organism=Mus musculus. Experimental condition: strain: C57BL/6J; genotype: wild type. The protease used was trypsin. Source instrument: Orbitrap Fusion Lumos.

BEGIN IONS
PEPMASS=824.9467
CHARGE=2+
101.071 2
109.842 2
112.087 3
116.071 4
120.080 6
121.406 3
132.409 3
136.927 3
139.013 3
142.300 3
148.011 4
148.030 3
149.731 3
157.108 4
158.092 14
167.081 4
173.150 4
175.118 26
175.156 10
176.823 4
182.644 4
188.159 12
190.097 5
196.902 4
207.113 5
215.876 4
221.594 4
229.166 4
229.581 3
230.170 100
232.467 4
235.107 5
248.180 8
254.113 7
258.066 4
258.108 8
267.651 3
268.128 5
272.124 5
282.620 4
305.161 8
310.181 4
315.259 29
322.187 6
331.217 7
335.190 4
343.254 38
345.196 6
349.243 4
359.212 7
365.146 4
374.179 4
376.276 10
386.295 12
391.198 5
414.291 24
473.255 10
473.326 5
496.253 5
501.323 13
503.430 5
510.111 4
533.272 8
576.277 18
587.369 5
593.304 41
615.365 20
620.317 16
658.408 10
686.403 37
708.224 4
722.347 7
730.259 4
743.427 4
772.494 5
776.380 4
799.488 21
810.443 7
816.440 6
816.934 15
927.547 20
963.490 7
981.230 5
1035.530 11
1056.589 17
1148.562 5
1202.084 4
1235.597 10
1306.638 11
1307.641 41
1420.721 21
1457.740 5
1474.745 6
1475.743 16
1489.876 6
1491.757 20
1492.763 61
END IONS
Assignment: (+229.16)-LASNALQEPSSFR
Match probability: 99%
Not ruled out: none close
PTMs: a TMT 6/10/11-plex tag on the N-terminus
Chemical formula: C69[13C]4H118N19[15N]O23
Calculated mass: 1647.8783 Da
Error: +0.3 ppm
Intensity explained: 56%
Bonds covered: 11 of 12
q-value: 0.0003
Protein: 3'-5' RNA helicase YTHDC2 (Ythdc2, B2RR83)
Residues: 1084-1096
Taxon: Mus musculus
Assigned peaks: 101.07 [imm Q]; 112.09 [imm R-NH3]; 120.08 [imm F]; 157.11 [y1-H2O]; 158.09 [y1-NH3]; 175.12 [y1]; 207.11 [SF-CO internal]; 230.17 [cleaved tag]; 235.11 [SF internal]; 254.11 [PSS-H2O internal]; 258.11 [QE internal]; 272.12 [PSS internal]; 305.16 [y2-NH3]; 315.26 [a1]; 322.19 [y2]; 343.25 [b1]; 386.30 [a2]; 414.29 [b2]; 473.33 [a3]; 496.25 [y4]; 501.32 [b3]; 576.28 [y5-NH3]; 587.37 [a4]; 593.30 [y5]; 615.37 [b4]; 658.41 [a5]; 686.40 [b5]; 722.35 [y6]; 799.49 [b6]; 816.44 [precursor-NH3 2+]; 927.55 [b7]; 963.49 [y8]; 1056.59 [b8]; 1148.56 [y10]; 1235.60 [y11]; 1306.64 [y12]; 1457.74 [b12-NH3]